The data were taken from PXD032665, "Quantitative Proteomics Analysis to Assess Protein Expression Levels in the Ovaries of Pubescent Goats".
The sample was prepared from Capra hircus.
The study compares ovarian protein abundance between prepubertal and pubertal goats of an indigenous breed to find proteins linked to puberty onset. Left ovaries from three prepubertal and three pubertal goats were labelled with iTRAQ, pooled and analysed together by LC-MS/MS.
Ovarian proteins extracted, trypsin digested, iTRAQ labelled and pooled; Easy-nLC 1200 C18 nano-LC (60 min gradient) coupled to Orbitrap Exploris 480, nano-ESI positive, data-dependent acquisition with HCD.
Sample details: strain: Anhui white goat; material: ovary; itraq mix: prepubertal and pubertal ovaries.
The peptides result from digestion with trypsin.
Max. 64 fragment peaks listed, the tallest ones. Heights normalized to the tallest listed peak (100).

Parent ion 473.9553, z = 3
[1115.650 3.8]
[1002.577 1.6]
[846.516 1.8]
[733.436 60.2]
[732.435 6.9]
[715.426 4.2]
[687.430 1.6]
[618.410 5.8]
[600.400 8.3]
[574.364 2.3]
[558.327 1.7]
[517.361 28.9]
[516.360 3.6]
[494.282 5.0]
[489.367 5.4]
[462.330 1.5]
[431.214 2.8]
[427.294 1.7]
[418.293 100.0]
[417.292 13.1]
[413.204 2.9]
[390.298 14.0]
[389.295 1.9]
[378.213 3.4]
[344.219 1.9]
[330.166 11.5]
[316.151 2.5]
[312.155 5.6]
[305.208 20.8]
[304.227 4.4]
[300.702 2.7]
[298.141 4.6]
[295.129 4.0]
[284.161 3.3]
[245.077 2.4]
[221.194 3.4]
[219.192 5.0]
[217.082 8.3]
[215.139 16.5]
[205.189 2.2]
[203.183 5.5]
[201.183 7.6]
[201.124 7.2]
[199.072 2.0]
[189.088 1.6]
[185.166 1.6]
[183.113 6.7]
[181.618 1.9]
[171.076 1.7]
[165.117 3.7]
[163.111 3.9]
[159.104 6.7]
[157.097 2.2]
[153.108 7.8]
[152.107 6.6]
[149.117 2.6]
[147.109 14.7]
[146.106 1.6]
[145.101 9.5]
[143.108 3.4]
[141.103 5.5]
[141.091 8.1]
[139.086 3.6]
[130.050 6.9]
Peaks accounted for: y3 at 715.426 | y6 at 1002.577 | b1 at 418.293 | b2 at 517.361 | b3 at 618.410 | b3-H2O at 600.400 | b4-H2O at 687.430 | a1 at 390.298 | a2 at 489.367 | cleaved tag at 305.208
Interpretation: [iTRAQ8plex]-IVTSTYK[iTRAQ8plex] (0.90)
Monoisotopic mass: 1418.8594 Da
Mass error: -10.8 ppm
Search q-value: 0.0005
Neutral mass: 1418.844 Da